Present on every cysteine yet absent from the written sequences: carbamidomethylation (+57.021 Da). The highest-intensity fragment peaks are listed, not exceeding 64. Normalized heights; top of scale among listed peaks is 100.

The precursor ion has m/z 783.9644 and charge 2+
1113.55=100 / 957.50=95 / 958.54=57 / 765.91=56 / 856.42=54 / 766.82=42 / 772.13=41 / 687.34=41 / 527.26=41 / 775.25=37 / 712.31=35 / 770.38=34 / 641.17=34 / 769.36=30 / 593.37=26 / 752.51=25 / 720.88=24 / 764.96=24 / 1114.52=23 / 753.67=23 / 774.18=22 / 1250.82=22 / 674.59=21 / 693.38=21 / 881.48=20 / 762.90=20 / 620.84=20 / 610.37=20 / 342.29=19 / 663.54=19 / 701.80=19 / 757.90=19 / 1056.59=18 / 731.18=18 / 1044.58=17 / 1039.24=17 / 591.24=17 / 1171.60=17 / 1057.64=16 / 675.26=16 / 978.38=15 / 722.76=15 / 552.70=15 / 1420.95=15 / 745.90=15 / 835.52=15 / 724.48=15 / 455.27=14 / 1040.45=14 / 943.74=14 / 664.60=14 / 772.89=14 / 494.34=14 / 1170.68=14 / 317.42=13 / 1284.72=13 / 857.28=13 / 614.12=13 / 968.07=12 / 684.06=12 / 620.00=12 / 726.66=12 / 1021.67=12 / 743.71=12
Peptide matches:
  LGLLNVTSGANPIAVK: 99%
Modified residues: none | Theoretical neutral mass: 1565.9141 Da | Precursor mass error: +0.1 ppm | Bonds covered: 8 of 15 | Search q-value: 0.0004
Peak annotations: y5 at 527.26 | b6-NH3 at 593.37 | b6 at 610.37 | y6 at 641.17 | b7-H2O at 693.38 | y7 at 712.31 | y8 at 769.36 | precursor-H2O^2 at 775.25 | y9 at 856.42 | y9 13C at 857.28 | y10 at 957.50 | y10 13C at 958.54 | y11 at 1056.59 | y12 at 1170.68

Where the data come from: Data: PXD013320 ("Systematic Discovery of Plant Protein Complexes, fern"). This sample is of Ceratopteris richardii origin. Recorded for this sample: run type: fraction series; material: frond extract; extract: native extract, size exclusion chromatography. Protein cleavage by trypsin. Instrument of acquisition: Orbitrap Fusion. Expect fragment mass errors of up to 0.5 m/z.